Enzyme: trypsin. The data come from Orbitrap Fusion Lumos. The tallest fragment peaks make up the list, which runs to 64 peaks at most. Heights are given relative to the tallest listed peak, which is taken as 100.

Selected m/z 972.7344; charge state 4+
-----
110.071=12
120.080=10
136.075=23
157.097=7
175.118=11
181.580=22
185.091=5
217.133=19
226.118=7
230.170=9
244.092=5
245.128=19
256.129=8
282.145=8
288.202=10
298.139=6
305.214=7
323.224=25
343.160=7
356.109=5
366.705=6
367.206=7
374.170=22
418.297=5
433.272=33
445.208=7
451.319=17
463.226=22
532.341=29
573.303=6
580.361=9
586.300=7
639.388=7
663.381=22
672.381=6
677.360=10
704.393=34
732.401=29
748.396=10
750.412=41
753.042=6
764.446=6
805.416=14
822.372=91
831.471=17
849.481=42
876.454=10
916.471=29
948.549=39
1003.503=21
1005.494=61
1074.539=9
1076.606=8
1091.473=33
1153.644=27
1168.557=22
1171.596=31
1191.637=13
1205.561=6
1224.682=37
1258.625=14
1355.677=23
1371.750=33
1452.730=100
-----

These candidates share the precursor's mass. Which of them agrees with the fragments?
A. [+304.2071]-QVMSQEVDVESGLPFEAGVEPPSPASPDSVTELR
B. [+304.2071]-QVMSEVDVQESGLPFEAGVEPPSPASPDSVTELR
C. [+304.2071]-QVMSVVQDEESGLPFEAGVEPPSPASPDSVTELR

C: [+304.2071]-QVMSVVQDEESGLPFEAGVEPPSPASPDSVTELR. Matched fragment ions of the b and y series: 15 for A, 15 for B and 19 for C.

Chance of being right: 0.99
Peak labels: 120.080 imm F; 157.097 int GV; 175.118 y1; 185.091 int PS; 217.133 int PF-28; 244.092 int QD; 245.128 int PF; 256.129 int SPA; 282.145 int PPS; 288.202 y2; 305.214 intact tag; 343.160 int VQD; 374.170 int PFE; 433.272 b1; 445.208 int PFEA; 532.341 b2; 586.300 y11^2; 663.381 b3; 704.393 y6; 732.401 b4-18; 750.412 b4; 831.471 b5-18; 849.481 b5; 916.471 y8; 948.549 b6; 1003.503 y9; 1074.539 y10; 1076.606 b7; 1171.596 y11; 1191.637 b8; 1258.625 y12; 1355.677 y13; 1452.730 y14
Likely also present: [+304.2071]-WGEAGAEYVVESTGVFTTM[+15.9949]EK[+304.2071]/3 at m/z 972.49, with 451.319 y1; 580.361 y2; 677.360 b3; 748.396 b4; 805.416 b5; 876.454 b6; 1005.494 b7; 1168.557 b8